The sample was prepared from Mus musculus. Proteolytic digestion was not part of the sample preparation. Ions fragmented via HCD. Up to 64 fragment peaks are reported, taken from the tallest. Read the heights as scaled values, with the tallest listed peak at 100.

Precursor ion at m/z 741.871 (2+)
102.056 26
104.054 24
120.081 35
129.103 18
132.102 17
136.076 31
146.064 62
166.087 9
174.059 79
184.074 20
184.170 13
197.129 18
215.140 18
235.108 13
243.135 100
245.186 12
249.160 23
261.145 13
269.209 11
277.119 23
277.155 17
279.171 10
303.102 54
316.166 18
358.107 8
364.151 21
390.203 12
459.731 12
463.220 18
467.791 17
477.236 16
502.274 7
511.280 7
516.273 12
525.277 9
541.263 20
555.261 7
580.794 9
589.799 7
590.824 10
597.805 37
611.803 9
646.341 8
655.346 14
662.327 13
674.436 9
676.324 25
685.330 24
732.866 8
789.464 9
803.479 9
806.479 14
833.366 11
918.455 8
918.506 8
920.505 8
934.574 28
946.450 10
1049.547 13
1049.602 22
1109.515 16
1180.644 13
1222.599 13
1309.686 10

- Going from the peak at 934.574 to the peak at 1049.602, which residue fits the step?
  Spacing 115.028 -> aspartate (D), residue mass 115.027.

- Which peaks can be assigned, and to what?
  132.10 [y1 +L] | 261.15 [y2 +E] | 806.48 [y6] | 934.57 [y7 +K] | 467.79 [y7^2] | 1049.60 [y8 +D] | 1180.64 [y9 +M] | 590.82 [y9^2] | 1309.69 [y10 +E] | 655.35 [y10^2] | 174.06 [b1 +(ac)-M] | 303.10 [b2 +E] | 833.37 [b6] | 946.45 [b7 +I] | 1109.52 [b8 +Y] | 555.26 [b8^2] | 1222.60 [b9 +L] | 611.80 [b9^2] | 676.32 [b10^2 +E] | 243.14 [y2-18] | 646.34 [y10-18^2] | 146.06 [a1] | 918.46 [a7] | 732.87 [precursor-18^2] | 249.16 [int IY-28] | 277.16 [int IY] | 102.06 [immonium E] | 104.05 [immonium M] | 136.08 [immonium Y]

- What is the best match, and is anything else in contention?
  (ac)-MEMDKRIYLEL
How sure: 0.99

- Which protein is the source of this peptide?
  Acidic leucine-rich nuclear phosphoprotein 32 family member A (Anp32a, O35381), residues 1 to 11.

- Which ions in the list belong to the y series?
  y1, y2, y6, y7, y8, y9 and y10.